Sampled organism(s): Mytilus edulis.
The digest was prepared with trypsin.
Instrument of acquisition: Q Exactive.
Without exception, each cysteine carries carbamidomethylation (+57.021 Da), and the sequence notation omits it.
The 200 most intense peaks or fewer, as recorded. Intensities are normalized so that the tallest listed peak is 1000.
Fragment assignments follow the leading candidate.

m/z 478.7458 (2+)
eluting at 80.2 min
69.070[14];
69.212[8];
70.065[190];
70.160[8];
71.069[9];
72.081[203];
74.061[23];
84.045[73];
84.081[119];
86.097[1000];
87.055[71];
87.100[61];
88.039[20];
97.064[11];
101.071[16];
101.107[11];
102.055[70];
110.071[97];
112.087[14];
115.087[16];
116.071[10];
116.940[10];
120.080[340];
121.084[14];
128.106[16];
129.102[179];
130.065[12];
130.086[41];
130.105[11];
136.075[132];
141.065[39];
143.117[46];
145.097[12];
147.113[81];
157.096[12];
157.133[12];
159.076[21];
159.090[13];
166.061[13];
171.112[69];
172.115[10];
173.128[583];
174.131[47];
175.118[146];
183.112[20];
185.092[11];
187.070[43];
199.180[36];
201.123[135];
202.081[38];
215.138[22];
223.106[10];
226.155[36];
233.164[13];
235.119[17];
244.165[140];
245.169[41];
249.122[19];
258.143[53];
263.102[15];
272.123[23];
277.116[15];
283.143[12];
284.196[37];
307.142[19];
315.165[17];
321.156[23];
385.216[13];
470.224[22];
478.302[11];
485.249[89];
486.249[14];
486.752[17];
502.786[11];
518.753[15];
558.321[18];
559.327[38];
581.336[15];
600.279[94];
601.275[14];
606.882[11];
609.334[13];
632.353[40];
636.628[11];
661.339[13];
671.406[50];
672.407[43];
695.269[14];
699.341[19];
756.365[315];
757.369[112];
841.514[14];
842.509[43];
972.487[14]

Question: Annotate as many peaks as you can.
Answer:
| m/z | ion |
|---|---|
| 175.118 | y1 +R |
| 485.249 | y3 +FY |
| 600.279 | y4 +D |
| 699.341 | y5 +V |
| 756.365 | y6 +G |
| 201.123 | b2 +SL |
| 258.143 | b3 +G |
| 321.156 | y2-NH3 |
| 183.112 | b2-H2O |
| 173.128 | a2 |
| 129.102 | GV-CO internal |
| 157.096 | GV internal |
| 263.102 | DF internal |
| 272.123 | GVD internal |
| 72.081 | imm. V |
| 86.097 | imm. L/I |
| 88.039 | imm. D |
| 112.087 | imm. R-NH3 |
| 120.080 | imm. F |
| 136.075 | imm. Y |
| 87.100 | imm. L/I 13C |
| 121.084 | imm. F 13C |
| 130.105 | GV-CO internal 13C |
| 174.131 | a2 13C |
| 486.249 | y3 13C |
| 757.369 | y6 13C |

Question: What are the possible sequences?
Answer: SLGVDFYR
Confidence in the match: high
Likely interfering peptide: LGLLSNIPK (2+, m/z 477.80): y1 147.113, b2 171.112, y2 244.165, b3 284.196, y5 558.321, y6 671.406, y8 841.514